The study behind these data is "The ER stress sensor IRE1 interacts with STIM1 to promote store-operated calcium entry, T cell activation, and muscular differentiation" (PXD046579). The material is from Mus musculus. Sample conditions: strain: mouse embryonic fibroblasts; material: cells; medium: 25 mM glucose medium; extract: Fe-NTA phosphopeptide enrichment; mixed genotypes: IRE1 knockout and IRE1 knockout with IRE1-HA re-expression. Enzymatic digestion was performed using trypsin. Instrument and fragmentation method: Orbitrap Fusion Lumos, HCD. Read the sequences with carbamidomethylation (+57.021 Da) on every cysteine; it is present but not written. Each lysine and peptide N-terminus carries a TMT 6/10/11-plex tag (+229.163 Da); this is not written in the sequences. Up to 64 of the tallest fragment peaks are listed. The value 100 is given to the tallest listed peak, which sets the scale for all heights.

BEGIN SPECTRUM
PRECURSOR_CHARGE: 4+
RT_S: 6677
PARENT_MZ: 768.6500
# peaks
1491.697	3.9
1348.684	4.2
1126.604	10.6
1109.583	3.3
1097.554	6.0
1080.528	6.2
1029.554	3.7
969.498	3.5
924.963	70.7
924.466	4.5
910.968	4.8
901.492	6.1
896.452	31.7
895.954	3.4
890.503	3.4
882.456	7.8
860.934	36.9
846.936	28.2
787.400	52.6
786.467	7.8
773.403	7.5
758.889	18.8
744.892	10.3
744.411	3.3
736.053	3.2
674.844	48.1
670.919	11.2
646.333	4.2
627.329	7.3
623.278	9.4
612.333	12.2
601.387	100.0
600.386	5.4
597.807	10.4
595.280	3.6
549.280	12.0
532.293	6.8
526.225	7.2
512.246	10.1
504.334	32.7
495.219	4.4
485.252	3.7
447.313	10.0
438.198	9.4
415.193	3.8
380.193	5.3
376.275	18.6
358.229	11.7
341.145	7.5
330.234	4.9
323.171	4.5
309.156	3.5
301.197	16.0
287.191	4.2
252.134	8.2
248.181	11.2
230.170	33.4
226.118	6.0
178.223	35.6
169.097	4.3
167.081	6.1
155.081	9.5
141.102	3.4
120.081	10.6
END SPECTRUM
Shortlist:
1) GAPGDRGEAGPPGPAGFAGPPGADGQPGAK	0.99
PTMs: only the fixed ones; Elemental formula: C128[13C]8H209N37[15N]2O42; Calculated mass: 3070.5626 Da; Explained intensity: 80%; Protein match: Collagen alpha-1(I) chain (Col1a1, P11087); Organism: Mus musculus; Precursor neutral mass: 3070.571 Da
Assignments:
m/z 120.081: Imm-F
m/z 141.102: int(AP-CO)
m/z 155.081: int(PG)
m/z 169.097: int(AP)
m/z 226.118: int(QP)
m/z 230.170: tag ion
m/z 252.134: int(GPP)
m/z 287.191: b1
m/z 301.197: y4(2+)
m/z 309.156: int(GPPG)
m/z 323.171: int(AGPP)
m/z 330.234: a2
m/z 341.145: int(APGD)
m/z 358.229: b2
m/z 376.275: y1
m/z 380.193: int(PGPAG)
m/z 438.198: int(PPGAD)
m/z 447.313: y2
m/z 485.252: b8(2+)
m/z 495.219: int(PPGADG)
m/z 504.334: y3
m/z 526.225: int(PGADGQ)
m/z 549.280: b10(2+)
m/z 597.807: b11(2+)
m/z 601.387: y4
m/z 612.333: y11(2+)
m/z 627.329: b5
m/z 646.333: b12(2+)
m/z 674.844: b13(2+)
m/z 758.889: b15(2+)
m/z 786.467: y6
m/z 787.400: b16(2+)
m/z 860.934: b17(2+)
m/z 882.456: y18-NH3(2+)
m/z 896.452: b18(2+)
m/z 901.492: y7
m/z 924.963: b19(2+)
m/z 969.498: b8
m/z 1029.554: y9
m/z 1080.528: b10-NH3
m/z 1097.554: b10
m/z 1109.583: y10-NH3
m/z 1126.604: y10
m/z 1348.684: b13